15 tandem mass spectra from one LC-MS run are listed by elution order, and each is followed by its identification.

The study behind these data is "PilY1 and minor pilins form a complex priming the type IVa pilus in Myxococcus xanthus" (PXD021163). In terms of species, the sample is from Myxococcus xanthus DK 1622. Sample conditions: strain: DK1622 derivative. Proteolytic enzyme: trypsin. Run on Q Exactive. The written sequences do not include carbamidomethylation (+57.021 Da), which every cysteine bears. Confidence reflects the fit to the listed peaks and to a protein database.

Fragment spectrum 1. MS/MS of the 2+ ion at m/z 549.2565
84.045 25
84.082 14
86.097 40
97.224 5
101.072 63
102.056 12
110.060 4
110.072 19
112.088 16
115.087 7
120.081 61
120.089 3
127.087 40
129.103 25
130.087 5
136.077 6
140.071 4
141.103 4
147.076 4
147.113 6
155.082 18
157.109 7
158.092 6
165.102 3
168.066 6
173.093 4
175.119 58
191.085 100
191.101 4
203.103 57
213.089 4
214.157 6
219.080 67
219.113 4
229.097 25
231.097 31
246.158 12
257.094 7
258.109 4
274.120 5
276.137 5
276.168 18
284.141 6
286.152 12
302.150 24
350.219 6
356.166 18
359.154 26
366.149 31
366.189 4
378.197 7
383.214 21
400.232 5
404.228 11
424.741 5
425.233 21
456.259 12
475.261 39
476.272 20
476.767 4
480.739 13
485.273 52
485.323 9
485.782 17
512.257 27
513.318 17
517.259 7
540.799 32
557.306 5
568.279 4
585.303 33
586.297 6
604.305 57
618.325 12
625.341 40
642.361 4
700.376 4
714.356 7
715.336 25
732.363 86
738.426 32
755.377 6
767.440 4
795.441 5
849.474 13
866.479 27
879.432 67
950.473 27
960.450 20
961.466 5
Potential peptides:
  M[Oxidation]AFQEAQTR (confidence 99%)
Interpreted peaks: 84.05 [immonium E-18]; 101.07 [immonium Q]; 102.06 [immonium E]; 112.09 [immonium R-17]; 120.08 [immonium F]; 155.08 [b2-64]; 157.11 [y1-18]; 158.09 [y1-17]; 175.12 [y1]; 191.09 [a2]; 219.08 [b2]; 276.17 [y2]; 302.15 [b3-64]; 366.15 [b3]; 404.23 [y3]; 475.26 [y4]; 517.26 [precursor-64(2+)]; 586.30 [y5-18]; 604.31 [y5]; 714.36 [y6-18]; 715.34 [y6-17]; 732.36 [y6]; 879.43 [y7]; 950.47 [y8]
Probable second peptide in the scan: TEQIIEHAR (2+, m/z 548.79): 231.10 [b2]; 246.16 [y2]; 359.15 [b3]; 383.21 [y3]; 512.26 [y4]; 625.34 [y5]; 738.43 [y6]; 866.48 [y7]

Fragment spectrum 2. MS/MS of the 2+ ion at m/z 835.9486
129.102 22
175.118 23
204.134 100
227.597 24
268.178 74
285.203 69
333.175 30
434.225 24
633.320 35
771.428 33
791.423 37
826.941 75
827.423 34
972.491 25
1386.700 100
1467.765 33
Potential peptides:
  KRPPVMVTEAGATEGK (confidence 90%)
Interpreted peaks: 129.10 [y1-18]; 204.13 [y2]; 268.18 [b2-17]; 285.20 [b2]; 333.18 [y3]; 434.23 [y4]; 633.32 [y7]; 826.94 [precursor-18(2+)]; 1386.70 [y14]; 1467.77 [b14]

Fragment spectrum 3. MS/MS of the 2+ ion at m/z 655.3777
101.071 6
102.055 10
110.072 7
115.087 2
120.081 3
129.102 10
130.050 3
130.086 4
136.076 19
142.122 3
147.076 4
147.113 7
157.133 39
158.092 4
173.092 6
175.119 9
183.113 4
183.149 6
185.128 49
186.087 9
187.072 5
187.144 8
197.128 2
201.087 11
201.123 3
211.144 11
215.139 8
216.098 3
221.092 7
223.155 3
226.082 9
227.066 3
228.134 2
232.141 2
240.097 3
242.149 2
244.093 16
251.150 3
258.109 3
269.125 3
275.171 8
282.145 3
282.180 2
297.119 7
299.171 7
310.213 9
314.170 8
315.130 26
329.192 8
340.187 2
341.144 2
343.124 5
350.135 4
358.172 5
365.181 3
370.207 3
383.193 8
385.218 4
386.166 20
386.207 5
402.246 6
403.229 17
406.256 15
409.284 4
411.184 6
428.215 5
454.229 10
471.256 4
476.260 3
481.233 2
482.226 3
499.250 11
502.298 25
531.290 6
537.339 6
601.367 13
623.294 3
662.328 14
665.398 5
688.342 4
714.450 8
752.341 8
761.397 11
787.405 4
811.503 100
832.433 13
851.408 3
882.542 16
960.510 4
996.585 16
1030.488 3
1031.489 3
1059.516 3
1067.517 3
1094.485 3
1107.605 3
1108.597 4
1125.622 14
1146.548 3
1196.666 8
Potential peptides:
  IAENAPLVVQGAK (confidence 99%)
Interpreted peaks: 101.07 [immonium Q]; 102.06 [immonium E]; 129.10 [y1-18]; 130.09 [y1-17]; 147.11 [y1]; 157.13 [a2]; 158.09 [NA-28 internal]; 173.09 [AE-28 internal]; 183.15 [PL-28 internal]; 185.13 [b2]; 186.09 [NA internal]; 201.09 [AE internal]; 201.12 [y2-17]; 211.14 [PL internal]; 216.10 [EN-28 internal]; 226.08 [EN-18 internal]; 228.13 [VQ internal]; 244.09 [EN internal]; 275.17 [y3]; 282.18 [APL internal]; 297.12 [AEN-18 internal]; 310.21 [PLV internal]; 314.17 [b3]; 315.13 [AEN internal]; 385.22 [y4-18]; 386.17 [AENA internal]; 386.21 [y4-17]; 403.23 [y4]; 406.26 [y8(2+)]; 409.28 [PLVV internal]; 411.18 [b4-17]; 428.22 [b4]; 471.26 [a5]; 482.23 [b5-17]; 499.25 [b5]; 502.30 [y5]; 537.34 [PLVVQ internal]; 601.37 [y6]; 714.45 [y7]; 811.50 [y8]; 882.54 [y9]; 996.59 [y10]; 1107.61 [y11-18]; 1108.60 [y11-17]; 1125.62 [y11]; 1196.67 [y12]
Probable second peptide in the scan: ITDQVEM[Oxidation]FPGR (2+, m/z 654.81): 175.12 [y1]; 215.14 [b2]; 232.14 [y2]; 329.19 [y3]; 476.26 [y4]; 623.29 [y5]; 752.34 [y6]; 851.41 [y7]

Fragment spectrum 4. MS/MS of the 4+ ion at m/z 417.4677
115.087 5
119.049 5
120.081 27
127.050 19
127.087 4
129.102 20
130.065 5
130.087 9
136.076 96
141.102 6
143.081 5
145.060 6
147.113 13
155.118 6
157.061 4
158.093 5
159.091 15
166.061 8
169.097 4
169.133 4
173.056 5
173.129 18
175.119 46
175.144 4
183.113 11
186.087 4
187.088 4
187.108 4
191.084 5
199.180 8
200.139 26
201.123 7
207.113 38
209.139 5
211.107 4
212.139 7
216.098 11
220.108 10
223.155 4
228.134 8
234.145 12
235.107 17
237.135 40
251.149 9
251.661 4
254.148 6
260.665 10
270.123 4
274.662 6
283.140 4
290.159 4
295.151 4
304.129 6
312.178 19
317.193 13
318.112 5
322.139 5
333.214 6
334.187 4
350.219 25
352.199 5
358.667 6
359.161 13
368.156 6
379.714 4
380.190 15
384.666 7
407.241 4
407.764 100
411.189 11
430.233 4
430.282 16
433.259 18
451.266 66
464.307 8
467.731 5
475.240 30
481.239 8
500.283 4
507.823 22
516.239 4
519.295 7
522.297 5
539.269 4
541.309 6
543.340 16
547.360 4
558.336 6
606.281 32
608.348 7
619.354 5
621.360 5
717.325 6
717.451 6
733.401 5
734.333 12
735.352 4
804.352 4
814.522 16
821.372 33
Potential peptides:
  VHLTPANLSQMYHR (confidence 99%)
Interpreted peaks: 136.08 [immonium Y]; 158.09 [y1-17]; 175.12 [y1]; 209.14 [a2]; 237.14 [b2]; 274.66 [b5(2+)]; 283.14 [PAN internal]; 295.15 [y2-17]; 312.18 [y2]; 334.19 [HLT-18 internal]; 350.22 [b3]; 352.20 [HLT internal]; 359.16 [y5-17(2+)]; 411.19 [y6(2+)]; 433.26 [b4-18]; 451.27 [b4]; 467.73 [y7(2+)]; 475.24 [y3]; 516.24 [y8-17(2+)]; 606.28 [y4]; 619.35 [b6]; 733.40 [b7]; 734.33 [y5]; 804.35 [y6-17]; 821.37 [y6]
Probable second peptide in the scan: TEHLPLQLAAR (3+, m/z 416.91): 317.19 [y3]; 368.16 [b3]; 481.24 [b4]; 558.34 [y5]

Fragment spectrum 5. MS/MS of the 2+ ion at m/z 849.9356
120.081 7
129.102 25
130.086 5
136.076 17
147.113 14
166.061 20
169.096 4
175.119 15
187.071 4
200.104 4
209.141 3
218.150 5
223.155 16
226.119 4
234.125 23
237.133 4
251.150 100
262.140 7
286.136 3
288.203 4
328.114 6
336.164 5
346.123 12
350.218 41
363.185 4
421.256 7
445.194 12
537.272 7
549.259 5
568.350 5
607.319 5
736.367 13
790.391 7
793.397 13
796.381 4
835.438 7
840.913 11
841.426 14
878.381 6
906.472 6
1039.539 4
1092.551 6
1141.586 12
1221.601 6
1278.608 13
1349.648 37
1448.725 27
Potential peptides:
  LHVAGEWAVAQTSMAK (confidence 99%)
Interpreted peaks: 129.10 [y1-18]; 130.09 [y1-17]; 147.11 [y1]; 187.07 [GE internal]; 200.10 [AQ internal]; 209.14 [HV-28 internal]; 218.15 [y2]; 223.16 [a2]; 237.13 [HV internal]; 251.15 [b2]; 350.22 [b3]; 421.26 [b4]; 537.27 [y5]; 607.32 [b6]; 736.37 [y7]; 793.40 [b7]; 835.44 [y8]; 841.43 [precursor-17(2+)]; 906.47 [y9]; 1092.55 [y10]; 1221.60 [y11]; 1278.61 [y12]; 1349.65 [y13]; 1448.73 [y14]

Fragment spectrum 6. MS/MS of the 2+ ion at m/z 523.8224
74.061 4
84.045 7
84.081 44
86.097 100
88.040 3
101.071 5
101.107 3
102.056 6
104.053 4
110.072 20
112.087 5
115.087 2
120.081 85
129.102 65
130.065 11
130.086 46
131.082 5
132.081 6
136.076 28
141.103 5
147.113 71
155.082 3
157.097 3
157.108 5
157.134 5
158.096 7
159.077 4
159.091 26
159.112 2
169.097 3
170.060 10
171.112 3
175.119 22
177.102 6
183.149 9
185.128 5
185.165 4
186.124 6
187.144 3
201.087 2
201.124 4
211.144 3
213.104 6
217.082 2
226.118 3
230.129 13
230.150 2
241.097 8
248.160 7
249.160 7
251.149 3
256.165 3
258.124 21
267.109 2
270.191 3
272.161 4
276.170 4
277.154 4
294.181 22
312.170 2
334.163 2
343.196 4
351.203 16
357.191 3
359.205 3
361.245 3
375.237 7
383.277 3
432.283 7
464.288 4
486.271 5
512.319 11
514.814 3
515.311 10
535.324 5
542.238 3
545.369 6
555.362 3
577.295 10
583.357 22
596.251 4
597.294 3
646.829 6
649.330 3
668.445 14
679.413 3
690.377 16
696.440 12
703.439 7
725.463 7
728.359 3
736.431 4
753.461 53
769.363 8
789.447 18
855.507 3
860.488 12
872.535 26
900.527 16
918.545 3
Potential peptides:
  RILEALGFK (confidence 99%)
Interpreted peaks: 84.05 [immonium E-18]; 84.08 [immonium K-17]; 86.10 [immonium L/I]; 101.11 [immonium K]; 102.06 [immonium E]; 112.09 [immonium R-17]; 120.08 [immonium F]; 129.10 [y1-18]; 130.09 [y1-17]; 147.11 [y1]; 157.13 [AL-28 internal]; 171.11 [LG internal]; 185.13 [AL internal]; 201.09 [EA internal]; 270.19 [b2]; 276.17 [y2-18]; 277.15 [y2-17]; 294.18 [y2]; 351.20 [y3]; 383.28 [b3]; 464.29 [y4]; 512.32 [b4]; 514.81 [precursor-18(2+)]; 515.31 [precursor-17(2+)]; 535.32 [y5]; 555.36 [a5]; 583.36 [b5]; 668.45 [a6]; 679.41 [b6-17]; 696.44 [b6]; 725.46 [a7]; 736.43 [b7-17]; 753.46 [b7]; 872.54 [a8]; 900.53 [b8]

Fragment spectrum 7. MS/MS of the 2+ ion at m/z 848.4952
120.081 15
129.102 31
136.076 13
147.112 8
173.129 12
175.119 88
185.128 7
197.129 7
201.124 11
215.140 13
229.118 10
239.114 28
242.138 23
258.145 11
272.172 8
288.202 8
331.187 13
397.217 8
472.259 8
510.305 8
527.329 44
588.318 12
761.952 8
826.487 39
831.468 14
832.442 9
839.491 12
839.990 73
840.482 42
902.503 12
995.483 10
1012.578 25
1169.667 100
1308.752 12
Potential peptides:
  IGSLRPGLAGITATNVR (confidence 90%)
Interpreted peaks: 173.13 [SL-28 internal]; 175.12 [y1]; 185.13 [LA internal]; 197.13 [IT-18 internal]; 201.12 [SL internal]; 215.14 [IT internal]; 258.15 [b3]; 510.31 [b5-17]; 527.33 [b5]; 831.47 [y8]; 839.49 [precursor-18(2+)]; 839.99 [precursor-17(2+)]; 902.50 [y9]; 1169.67 [y12]; 1308.75 [b14]

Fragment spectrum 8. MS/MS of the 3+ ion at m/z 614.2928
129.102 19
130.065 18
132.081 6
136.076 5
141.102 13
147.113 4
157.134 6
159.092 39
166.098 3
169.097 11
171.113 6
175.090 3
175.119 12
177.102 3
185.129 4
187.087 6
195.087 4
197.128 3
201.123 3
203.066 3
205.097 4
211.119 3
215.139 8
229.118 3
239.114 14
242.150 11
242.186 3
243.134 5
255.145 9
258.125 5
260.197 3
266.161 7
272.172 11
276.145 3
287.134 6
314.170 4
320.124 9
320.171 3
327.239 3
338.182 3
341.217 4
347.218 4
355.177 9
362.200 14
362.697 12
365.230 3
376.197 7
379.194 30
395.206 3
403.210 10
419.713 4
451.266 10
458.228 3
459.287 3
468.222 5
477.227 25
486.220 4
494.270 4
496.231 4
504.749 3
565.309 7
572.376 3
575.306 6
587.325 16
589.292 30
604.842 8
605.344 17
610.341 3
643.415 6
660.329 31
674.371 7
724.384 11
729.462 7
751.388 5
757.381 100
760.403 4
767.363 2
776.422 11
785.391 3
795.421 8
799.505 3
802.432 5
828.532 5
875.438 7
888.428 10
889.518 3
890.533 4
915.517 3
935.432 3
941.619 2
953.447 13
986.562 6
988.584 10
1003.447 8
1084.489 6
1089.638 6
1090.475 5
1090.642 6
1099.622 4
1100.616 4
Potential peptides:
  HKVEAWSDMPAWMPR (confidence 99%)
Interpreted peaks: 141.10 [PA-28 internal]; 159.09 [immonium W]; 169.10 [PA internal]; 175.12 [y1]; 201.12 [VE-28 internal]; 203.07 [SD internal]; 229.12 [VE internal]; 255.15 [y2-17]; 258.13 [AW internal]; 266.16 [b2]; 272.17 [y2]; 347.22 [b3-18]; 355.18 [PAW internal]; 365.23 [b3]; 376.20 [b6(2+)]; 379.19 [y6(2+)]; 403.21 [y3]; 419.71 [b7(2+)]; 468.22 [b8-18(2+)]; 477.23 [b8(2+)]; 486.22 [MPAW internal]; 494.27 [b4]; 565.31 [b5]; 589.29 [y4]; 660.33 [y5]; 751.39 [b6]; 757.38 [y6]; 888.43 [y7]; 935.43 [b8-18]; 953.45 [b8]; 1003.45 [y8]; 1084.49 [b9]; 1090.48 [y9]
Probable second peptide in the scan: HTVLPLDYLR (2+, m/z 613.85): 239.11 [b2]; 338.18 [b3]; 451.27 [b4]; 889.52 [y7]; 988.58 [y8]

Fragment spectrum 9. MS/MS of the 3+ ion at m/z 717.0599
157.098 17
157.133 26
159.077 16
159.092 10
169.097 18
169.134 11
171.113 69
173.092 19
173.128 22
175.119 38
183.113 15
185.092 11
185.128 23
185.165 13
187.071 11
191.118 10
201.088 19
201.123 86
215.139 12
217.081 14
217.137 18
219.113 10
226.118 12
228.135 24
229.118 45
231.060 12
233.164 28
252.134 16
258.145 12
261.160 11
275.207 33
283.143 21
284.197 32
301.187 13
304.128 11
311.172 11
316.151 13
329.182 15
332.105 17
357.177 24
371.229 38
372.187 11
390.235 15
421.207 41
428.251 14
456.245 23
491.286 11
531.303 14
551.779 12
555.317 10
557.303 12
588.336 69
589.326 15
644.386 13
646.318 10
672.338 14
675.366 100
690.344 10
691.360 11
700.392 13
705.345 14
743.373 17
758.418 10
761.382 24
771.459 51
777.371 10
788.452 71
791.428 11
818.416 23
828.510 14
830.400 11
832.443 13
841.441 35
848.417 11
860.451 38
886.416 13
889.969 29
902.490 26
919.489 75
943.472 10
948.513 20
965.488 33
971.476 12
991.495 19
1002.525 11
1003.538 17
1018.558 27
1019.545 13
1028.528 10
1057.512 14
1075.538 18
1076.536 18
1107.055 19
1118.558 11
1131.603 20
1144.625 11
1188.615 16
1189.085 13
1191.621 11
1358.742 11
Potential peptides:
  AVLSPPPEPATAVMISPTGSVK (confidence 99%)
Interpreted peaks: 171.11 [b2]; 284.20 [b3]; 329.18 [y7-18(2+)]; 371.23 [b4]; 390.24 [y4]; 421.21 [PPPE internal]; 491.29 [y5]; 588.34 [y6]; 675.37 [y7]; 788.45 [y8]; 791.43 [b8]; 832.44 [y17-18(2+)]; 841.44 [y17(2+)]; 889.97 [y18(2+)]; 919.49 [y9]; 1018.56 [y10]; 1131.60 [b12]; 1358.74 [y14]

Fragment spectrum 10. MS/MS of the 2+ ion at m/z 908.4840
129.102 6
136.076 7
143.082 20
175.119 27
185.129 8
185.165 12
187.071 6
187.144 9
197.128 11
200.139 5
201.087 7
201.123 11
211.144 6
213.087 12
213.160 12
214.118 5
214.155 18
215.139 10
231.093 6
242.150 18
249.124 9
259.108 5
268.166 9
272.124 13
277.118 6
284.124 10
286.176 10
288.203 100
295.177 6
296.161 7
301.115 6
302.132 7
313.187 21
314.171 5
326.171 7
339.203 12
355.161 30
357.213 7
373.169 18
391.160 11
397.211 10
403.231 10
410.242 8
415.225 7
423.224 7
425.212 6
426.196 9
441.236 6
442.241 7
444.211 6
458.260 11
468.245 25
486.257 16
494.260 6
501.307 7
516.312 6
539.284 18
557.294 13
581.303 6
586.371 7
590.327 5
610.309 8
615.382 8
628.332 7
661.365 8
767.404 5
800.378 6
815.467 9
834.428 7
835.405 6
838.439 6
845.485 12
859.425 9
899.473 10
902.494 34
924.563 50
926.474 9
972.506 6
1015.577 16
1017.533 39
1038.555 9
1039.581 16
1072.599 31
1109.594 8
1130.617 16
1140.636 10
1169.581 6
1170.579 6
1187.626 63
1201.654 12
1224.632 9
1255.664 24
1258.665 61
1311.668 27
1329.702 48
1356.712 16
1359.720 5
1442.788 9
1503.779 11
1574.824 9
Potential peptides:
  AAETLAADGISAEVIDLR picked at isotope +1 (confidence 90%)
Interpreted peaks: 143.08 [b2]; 175.12 [y1]; 185.13 [LA internal]; 185.17 [VI-28 internal]; 187.07 [AD internal]; 187.14 [TL-28 internal]; 197.13 [TL-18 internal]; 201.09 [AE internal]; 201.12 [IS internal]; 213.16 [VI internal]; 215.14 [TL internal]; 268.17 [TLA-18 internal]; 272.12 [b3]; 284.12 [AET-18 internal]; 286.18 [TLA internal]; 288.20 [y2]; 302.13 [AET internal]; 355.16 [b4-18]; 357.21 [TLAA internal]; 373.17 [b4]; 403.23 [y3]; 458.26 [a5]; 468.25 [b5-18]; 486.26 [b5]; 516.31 [y4]; 539.28 [b6-18]; 557.29 [b6]; 615.38 [y5]; 628.33 [b7]; 800.38 [b9]; 815.47 [y7]; 899.47 [precursor-17(2+)]; 902.49 [y8]; 1015.58 [y9]; 1072.60 [y10]; 1187.63 [y11]; 1258.67 [y12]; 1329.70 [y13]; 1442.79 [y14]

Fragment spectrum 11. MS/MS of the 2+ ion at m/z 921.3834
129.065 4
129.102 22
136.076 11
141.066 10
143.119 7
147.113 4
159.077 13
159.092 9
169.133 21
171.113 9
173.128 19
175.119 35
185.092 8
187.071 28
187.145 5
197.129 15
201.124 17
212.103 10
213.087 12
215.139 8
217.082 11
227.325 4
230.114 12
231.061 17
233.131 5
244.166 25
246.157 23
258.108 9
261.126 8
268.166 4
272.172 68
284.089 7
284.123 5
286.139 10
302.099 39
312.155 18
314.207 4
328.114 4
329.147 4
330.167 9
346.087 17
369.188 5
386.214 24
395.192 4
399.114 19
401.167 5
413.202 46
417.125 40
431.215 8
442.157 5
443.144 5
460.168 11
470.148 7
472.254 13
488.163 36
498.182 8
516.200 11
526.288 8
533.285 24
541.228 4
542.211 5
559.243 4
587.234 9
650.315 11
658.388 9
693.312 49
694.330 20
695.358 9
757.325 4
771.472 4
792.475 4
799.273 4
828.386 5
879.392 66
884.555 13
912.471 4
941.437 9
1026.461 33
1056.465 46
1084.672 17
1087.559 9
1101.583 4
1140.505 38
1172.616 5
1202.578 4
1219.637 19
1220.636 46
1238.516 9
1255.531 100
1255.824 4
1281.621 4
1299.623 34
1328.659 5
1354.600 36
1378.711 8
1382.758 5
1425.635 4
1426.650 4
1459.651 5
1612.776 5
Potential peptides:
  ADDDAVDNFWCFNPR (confidence 99%)
Interpreted peaks: 143.12 [AV-28 internal]; 159.08 [a2]; 159.09 [immonium W]; 171.11 [AV internal]; 175.12 [y1]; 187.07 [b2]; 212.10 [NP internal]; 231.06 [DD internal]; 272.17 [y2]; 284.09 [b3-18]; 286.14 [DAV internal]; 302.10 [b3]; 329.15 [VDN internal]; 346.09 [DDD internal]; 369.19 [y3-17]; 386.21 [y3]; 399.11 [b4-18]; 401.17 [DDAV internal]; 417.13 [b4]; 460.17 [a5]; 470.15 [b5-18]; 488.16 [b5]; 533.29 [y4]; 587.23 [b6]; 693.31 [y5]; 799.27 [b8-17]; 879.39 [y6]; 1026.46 [y7]; 1140.51 [y8]; 1238.52 [y9-17]; 1255.53 [y9]; 1354.60 [y10]; 1425.64 [y11]; 1426.65 [y11 13C]

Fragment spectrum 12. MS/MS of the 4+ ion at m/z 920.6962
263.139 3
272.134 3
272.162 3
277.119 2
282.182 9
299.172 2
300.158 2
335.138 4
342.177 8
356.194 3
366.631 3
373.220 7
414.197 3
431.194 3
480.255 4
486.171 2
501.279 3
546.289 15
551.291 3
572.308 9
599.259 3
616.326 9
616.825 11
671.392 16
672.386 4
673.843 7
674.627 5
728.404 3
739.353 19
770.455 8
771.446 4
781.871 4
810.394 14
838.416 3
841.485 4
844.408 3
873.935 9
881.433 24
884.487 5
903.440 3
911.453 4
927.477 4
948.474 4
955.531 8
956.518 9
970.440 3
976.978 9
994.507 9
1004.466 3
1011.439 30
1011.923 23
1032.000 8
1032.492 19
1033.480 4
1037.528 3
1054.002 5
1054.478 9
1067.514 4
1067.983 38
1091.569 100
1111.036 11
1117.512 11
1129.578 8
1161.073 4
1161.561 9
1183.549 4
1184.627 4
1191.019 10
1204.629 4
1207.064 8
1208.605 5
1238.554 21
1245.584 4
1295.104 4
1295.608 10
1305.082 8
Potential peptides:
  GGSM[Oxidation]HIFDIEHHFYGGYGIVGGQIPLAAGMAFASR (confidence 90%)
Interpreted peaks: 282.18 [PLA internal]; 299.17 [GQI internal]; 335.14 [GGYG internal]; 342.18 [VGGQ internal]; 356.19 [GGQI internal]; 480.26 [y4]; 486.17 [b5]; 546.29 [y11(2+)]; 551.29 [y5]; 599.26 [b6]; 674.63 [b18(3+)]; 739.35 [y7]; 810.39 [y8]; 881.43 [y9]; 994.51 [y10]; 1011.44 [b18(2+)]; 1067.51 [b31(3+)]; 1067.98 [b19(2+)]; 1091.57 [y11]; 1117.51 [b20(2+)]; 1204.63 [y12]; 1238.55 [b23(2+)]; 1295.10 [b24(2+)]; 1295.61 [b24(2+) 13C]

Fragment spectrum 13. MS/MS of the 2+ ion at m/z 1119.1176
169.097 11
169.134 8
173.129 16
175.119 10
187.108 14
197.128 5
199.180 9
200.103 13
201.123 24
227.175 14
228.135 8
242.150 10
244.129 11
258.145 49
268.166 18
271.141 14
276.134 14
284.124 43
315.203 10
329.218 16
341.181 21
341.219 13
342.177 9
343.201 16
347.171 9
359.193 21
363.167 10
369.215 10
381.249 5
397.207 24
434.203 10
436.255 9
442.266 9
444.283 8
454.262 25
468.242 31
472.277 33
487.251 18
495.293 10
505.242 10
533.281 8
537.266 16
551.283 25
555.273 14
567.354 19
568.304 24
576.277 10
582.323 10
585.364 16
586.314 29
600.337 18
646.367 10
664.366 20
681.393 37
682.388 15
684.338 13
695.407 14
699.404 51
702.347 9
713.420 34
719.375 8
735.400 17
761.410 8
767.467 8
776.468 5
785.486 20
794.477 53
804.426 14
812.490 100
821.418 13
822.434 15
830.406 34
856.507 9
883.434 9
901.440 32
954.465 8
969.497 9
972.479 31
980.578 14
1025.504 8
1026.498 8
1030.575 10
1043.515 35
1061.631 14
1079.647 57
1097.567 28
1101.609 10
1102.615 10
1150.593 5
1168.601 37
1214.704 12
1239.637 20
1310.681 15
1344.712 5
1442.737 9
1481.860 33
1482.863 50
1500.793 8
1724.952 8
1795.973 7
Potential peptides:
  IISGTIQVPAVPADLASFQAAAP (confidence 90%)
Interpreted peaks: 169.10 [y2-18]; 187.11 [y2]; 199.18 [a2]; 227.18 [b2]; 258.15 [y3]; 268.17 [VPA internal]; 271.14 [QAA internal]; 284.12 [PAD internal]; 341.22 [IQV internal]; 342.18 [QAAA internal]; 347.17 [FQA internal]; 359.19 [ISGT internal]; 363.17 [SFQ internal]; 397.21 [PADL internal]; 434.20 [ASFQ internal]; 436.26 [PAVPA internal]; 444.28 [a5]; 454.26 [b5-18]; 468.24 [PADLA internal]; 472.28 [b5]; 551.28 [PAVPAD internal]; 567.35 [b6-18]; 585.36 [b6]; 695.41 [b7-18]; 713.42 [b7]; 794.48 [b8-18]; 812.49 [b8]; 972.48 [y10-18]; 980.58 [b10]; 1043.52 [y11-18]; 1061.63 [b11-18]; 1079.65 [b11]; 1239.64 [y13-18]; 1310.68 [y14-18]
Probable second peptide in the scan: SVGVVANQPAVLAGVLDIDASIK (2+, m/z 1118.64): 244.13 [b3]; 343.20 [b4]; 442.27 [b5]; 761.41 [y7]; 1030.58 [y10]; 1101.61 [y11]; 1214.70 [y12]; 1481.86 [y15]

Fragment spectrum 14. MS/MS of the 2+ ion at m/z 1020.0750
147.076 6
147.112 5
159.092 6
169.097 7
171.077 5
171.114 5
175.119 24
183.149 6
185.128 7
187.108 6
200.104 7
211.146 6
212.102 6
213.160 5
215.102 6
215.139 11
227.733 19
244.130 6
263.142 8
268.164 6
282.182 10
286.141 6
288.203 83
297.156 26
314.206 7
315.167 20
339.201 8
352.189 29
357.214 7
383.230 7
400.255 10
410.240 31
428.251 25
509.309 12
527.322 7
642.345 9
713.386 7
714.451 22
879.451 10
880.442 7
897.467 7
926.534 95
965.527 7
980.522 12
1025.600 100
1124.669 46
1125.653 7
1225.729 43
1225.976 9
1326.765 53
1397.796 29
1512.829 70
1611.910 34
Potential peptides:
  AAATLVDATTVVPDLVVDLR (confidence 99%)
Interpreted peaks: 175.12 [y1]; 187.11 [VD-28 internal]; 213.16 [LV internal]; 215.10 [VD internal]; 215.14 [TL internal]; 244.13 [AAT internal]; 286.14 [VDA internal]; 288.20 [y2]; 297.16 [b4-18]; 314.21 [TLV internal]; 315.17 [b4]; 357.21 [AATL internal]; 400.26 [a5]; 410.24 [b5-18]; 428.25 [b5]; 509.31 [b6-18]; 527.32 [b6]; 642.35 [b7]; 713.39 [b8]; 714.45 [y6]; 897.47 [b10-18]; 926.53 [y8]; 1025.60 [y9]; 1124.67 [y10]; 1225.73 [y11]; 1326.77 [y12]; 1397.80 [y13]; 1512.83 [y14]; 1611.91 [y15]

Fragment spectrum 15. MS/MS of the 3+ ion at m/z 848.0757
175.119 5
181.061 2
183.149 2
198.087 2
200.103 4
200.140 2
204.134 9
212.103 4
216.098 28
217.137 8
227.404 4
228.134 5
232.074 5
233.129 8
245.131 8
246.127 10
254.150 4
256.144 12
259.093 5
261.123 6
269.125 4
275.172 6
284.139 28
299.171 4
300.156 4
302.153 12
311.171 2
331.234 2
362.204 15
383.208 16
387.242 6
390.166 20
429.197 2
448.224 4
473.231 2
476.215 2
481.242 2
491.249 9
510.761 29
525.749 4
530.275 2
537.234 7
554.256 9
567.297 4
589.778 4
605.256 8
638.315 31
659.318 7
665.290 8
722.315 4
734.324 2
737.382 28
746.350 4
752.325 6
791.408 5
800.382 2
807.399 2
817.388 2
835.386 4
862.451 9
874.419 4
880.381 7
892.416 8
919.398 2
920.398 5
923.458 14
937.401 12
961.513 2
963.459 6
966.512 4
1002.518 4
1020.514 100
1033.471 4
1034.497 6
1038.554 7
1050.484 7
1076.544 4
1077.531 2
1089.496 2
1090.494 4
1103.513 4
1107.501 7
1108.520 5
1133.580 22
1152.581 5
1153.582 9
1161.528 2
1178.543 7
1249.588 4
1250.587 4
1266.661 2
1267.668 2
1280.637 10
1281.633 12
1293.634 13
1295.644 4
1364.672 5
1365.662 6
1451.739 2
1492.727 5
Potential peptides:
  TNPYEFQGLGAACLPWVFESAGK (confidence 99%)
Interpreted peaks: 198.09 [b2-18]; 200.10 [GAA internal]; 204.13 [y2]; 212.10 [NP internal]; 216.10 [b2]; 228.13 [GLG internal]; 232.07 [AC internal]; 233.13 [PY-28 internal]; 246.13 [y5(2+)]; 256.14 [PW-28 internal]; 261.12 [PY internal]; 275.17 [y3]; 284.14 [PW internal]; 299.17 [QGL internal]; 362.20 [y4]; 383.21 [PWV internal]; 390.17 [PYE internal]; 473.23 [y5-18]; 476.22 [b4]; 491.25 [y5]; 510.76 [y9(2+)]; 530.28 [PWVF internal]; 537.23 [PYEF internal]; 567.30 [y10(2+)]; 605.26 [b5]; 638.32 [y6]; 659.32 [PWVFE internal]; 665.29 [PYEFQ internal]; 722.32 [PYEFQG internal]; 734.32 [b6-18]; 737.38 [y7]; 746.35 [PWVFES internal]; 752.33 [b6]; 880.38 [b7]; 919.40 [b8-18]; 923.46 [y8]; 937.40 [b8]; 1002.52 [y9-18]; 1020.51 [y9]; 1033.47 [b9-17]; 1050.48 [b9]; 1089.50 [b10-18]; 1090.49 [b10-17]; 1107.50 [b10]; 1133.58 [y10]; 1161.53 [b11-17]; 1178.54 [b11]; 1249.59 [b12]; 1250.59 [b12 13C]; 1293.63 [y11]; 1364.67 [y12]; 1492.73 [y14]
Probable second peptide in the scan: MLGLFGDVATELCIR (2+, m/z 847.93): 175.12 [y1]; 245.13 [b2]; 302.15 [b3]; 791.41 [y6]; 961.51 [y8]; 1076.54 [y9]; 1280.64 [y11]